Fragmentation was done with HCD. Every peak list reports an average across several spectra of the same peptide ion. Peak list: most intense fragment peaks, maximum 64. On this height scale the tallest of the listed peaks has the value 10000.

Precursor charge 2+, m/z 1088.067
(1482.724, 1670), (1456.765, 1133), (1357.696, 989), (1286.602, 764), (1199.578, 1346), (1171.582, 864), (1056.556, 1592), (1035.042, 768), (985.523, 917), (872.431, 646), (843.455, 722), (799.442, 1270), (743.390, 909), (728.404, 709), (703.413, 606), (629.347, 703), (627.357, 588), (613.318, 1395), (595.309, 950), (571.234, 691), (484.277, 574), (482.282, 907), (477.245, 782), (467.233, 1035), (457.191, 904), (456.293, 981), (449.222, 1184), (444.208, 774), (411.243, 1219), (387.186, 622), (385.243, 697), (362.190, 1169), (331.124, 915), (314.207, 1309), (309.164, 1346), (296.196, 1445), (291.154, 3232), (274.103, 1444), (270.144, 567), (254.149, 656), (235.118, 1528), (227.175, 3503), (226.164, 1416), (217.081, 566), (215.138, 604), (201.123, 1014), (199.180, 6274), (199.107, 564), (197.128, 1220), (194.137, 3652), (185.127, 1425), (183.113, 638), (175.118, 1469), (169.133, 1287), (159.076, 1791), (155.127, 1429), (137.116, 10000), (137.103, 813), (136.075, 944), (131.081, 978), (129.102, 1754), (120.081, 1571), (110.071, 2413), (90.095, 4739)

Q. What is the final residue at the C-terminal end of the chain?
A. K (lysine).

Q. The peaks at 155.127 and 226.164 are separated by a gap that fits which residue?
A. The residue matching the gap of 71.037 is alanine (A), residue mass 71.037.

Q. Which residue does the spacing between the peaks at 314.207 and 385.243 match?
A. Observed difference: 71.036. Matching residue: alanine (A). Residue mass: 71.037.

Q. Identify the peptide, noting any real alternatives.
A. LISADGK[+8.0142]PVSPTEENFANAAK[+8.0142]
How sure: 0.99
Other possibilities: none

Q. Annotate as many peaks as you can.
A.
ion	m/z
F immonium	120.081
y1-H2O	137.116
y1	155.127
a2	199.180
y2	226.164
b2	227.175
internal SAD	274.103
b3-H2O	296.196
internal DGK[+8.0142]	309.164
b3	314.207
internal SADG	331.124
b4	385.243
internal ISAD	387.186
y4	411.243
internal PTEE	457.191
y5	482.282
internal PTEEN	571.234
y6	629.347
y7	743.390
y8	872.431
y11	1199.578
y12	1286.602
y14	1482.724

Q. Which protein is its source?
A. Phosphate-binding protein PstS (pstS, P0AG82), residues 234 to 254.

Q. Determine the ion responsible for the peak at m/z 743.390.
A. The annotation at m/z 743.390 is y7, which stands for the last 7 residues (NFANAAK), charge 1+.